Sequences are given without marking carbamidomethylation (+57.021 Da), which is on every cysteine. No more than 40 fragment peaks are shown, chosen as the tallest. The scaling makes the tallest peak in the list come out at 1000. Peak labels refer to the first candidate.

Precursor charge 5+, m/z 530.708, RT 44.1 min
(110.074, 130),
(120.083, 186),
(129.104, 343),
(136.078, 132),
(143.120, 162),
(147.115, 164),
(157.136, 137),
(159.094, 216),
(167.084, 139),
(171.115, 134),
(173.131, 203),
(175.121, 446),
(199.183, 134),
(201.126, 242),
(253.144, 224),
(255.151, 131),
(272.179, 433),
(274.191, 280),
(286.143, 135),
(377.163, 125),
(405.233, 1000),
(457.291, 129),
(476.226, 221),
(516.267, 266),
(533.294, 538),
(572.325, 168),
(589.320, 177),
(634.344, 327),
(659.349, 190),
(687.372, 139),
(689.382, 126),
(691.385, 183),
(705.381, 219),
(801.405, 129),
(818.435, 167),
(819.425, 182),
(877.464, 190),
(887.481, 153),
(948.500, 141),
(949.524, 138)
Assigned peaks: 175.12 = y1; 274.19 = y2; 405.23 = y3; 533.29 = y4; 634.34 = y5; 705.38 = y6; 949.52 = b8; 516.27 = y4-NH3; 687.37 = y6-H2O; 887.48 = y8-H2O; 377.16 = b3-NH3; 476.23 = b4-NH3; 589.32 = b5-NH3; 143.12 = IG-CO internal; 171.12 = IG internal; 173.13 = IS-CO internal; 201.13 = IS internal; 110.07 = Imm-H
Best hit: QQHVIETLIGKKQQISLATQMVR, probable, 90%
Modified residues: none
Monoisotopic mass: 2648.4796 Da
Backbone bonds with an ion: 7 of 22
From protein: T-complex protein 1 subunit epsilon (CCT5, P48643)
Position in protein: 503-525

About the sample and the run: Taxon: Homo sapiens. enzyme=trypsin. Fragmentation by HCD.